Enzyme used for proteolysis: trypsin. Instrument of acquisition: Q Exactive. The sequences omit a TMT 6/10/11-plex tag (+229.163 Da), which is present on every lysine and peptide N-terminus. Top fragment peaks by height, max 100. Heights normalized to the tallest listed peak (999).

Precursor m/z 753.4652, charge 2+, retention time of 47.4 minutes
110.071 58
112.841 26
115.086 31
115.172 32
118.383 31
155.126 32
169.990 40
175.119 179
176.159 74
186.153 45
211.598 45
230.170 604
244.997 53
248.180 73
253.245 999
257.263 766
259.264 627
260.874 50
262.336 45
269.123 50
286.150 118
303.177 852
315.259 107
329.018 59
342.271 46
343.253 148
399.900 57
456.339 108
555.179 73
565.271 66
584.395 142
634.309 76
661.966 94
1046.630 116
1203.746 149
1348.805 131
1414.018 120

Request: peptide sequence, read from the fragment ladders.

The 2+ precursor at m/z 753.4652 corresponds to a neutral mass of 1504.916 Da.

The y ions, taken from the C-terminus, build up from water plus a proton (19.018):
y1 175.119: +156.101 = R
y2 303.177: +128.058 = Q
y4 565.271: +262.094 = a gap, perhaps D + F, or M + M
Going from the last y ion to the whole peptide (MH+): 940.65 = a gap that this step does not resolve

We read the b series from the N-terminus, starting from a proton (1.007):
b1 343.253: +342.246 = L/I with the terminal +229.16
b2 456.339: +113.086 = L/I
b3 584.395: +128.056 = Q
b 1203.746: +619.351 = a gap that this step does not resolve
Delta mass, final b ion to full peptide (MH+ minus water): 284.17 = a gap, perhaps Q + R

Across the two ladders, b 584.395 to the complement of y 565.271: 357.26 = K(+229.16)

That gives LLQK(262.094 Da)QR; these steps do not settle the rest. Mass does not tell L from I, so L stands for either.

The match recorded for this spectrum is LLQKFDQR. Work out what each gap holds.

262.094 = FD (calculated 262.095)
The whole peptide comes to 1504.913 Da, against 1504.916 measured.

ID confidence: almost certain
Marked peaks: y1 (175.119); y2 (303.177); y4 (565.271); b1 (343.253); b2 (456.339); b3 (584.395); b6 (1203.746); y2-NH3 (286.150); a1 (315.259); tag ion (230.170)